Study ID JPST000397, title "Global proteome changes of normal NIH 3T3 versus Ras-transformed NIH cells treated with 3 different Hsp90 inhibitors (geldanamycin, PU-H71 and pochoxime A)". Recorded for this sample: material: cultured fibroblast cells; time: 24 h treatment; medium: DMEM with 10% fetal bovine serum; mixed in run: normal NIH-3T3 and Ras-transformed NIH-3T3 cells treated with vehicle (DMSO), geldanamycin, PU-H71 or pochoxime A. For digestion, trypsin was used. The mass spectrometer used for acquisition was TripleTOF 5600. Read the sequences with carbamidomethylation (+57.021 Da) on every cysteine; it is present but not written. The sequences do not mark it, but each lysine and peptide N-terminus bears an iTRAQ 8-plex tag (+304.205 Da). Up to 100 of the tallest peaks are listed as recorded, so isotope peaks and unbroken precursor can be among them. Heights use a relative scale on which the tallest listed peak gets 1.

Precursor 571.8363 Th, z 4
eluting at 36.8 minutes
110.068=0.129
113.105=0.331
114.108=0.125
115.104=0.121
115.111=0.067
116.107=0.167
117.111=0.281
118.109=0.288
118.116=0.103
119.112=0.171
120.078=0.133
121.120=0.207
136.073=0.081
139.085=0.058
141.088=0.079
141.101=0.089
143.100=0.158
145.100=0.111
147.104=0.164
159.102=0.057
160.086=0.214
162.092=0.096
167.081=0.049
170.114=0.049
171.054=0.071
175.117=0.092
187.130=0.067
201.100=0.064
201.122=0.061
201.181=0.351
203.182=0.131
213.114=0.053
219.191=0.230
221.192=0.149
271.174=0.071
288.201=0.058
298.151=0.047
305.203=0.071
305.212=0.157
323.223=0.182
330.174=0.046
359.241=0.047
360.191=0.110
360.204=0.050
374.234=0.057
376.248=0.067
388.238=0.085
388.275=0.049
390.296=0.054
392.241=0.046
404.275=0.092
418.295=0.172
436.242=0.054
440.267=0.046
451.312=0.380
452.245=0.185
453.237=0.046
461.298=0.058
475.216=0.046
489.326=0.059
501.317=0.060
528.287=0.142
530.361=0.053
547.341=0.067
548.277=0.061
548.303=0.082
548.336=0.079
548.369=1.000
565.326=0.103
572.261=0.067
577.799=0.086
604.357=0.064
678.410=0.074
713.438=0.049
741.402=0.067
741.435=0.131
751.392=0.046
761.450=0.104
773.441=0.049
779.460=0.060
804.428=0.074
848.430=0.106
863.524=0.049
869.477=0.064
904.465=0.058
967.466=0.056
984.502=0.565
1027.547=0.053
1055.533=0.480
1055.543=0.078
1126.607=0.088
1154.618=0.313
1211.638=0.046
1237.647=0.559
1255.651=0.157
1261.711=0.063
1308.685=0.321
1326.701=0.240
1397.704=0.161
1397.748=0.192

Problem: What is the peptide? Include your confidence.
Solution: IEGHQDAVTAALLIPK
Estimated confidence: high

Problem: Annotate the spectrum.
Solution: reporter ion 113.105, reporter ion 114.108, reporter ion 115.104, reporter ion 115.111, reporter ion 116.107, reporter ion 117.111, reporter ion 118.109, reporter ion 118.116, reporter ion 119.112, reporter ion 121.120, whole tag 305.212, a1 390.296, b1 418.295, y1 451.312, y2-H2O 530.361, b2 547.341, y2 548.369, b8++ 577.799, b3 604.357, b5 869.477, b6-NH3 967.466, b6 984.502, a7 1027.547, b7 1055.543, a8 1126.607, b8 1154.618, b9-H2O 1237.647, b9 1255.651, b10-H2O 1308.685, b10 1326.701, b11 1397.748

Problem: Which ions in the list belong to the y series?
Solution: y1 and y2.

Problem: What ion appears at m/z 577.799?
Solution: m/z 577.799: b8++, the first 8 residues (IEGHQDAV), charge 2+.

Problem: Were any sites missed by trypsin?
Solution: Zero.

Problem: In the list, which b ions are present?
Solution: b1, b2, b3, b5, b6, b7, b8, b9, b10 and b11.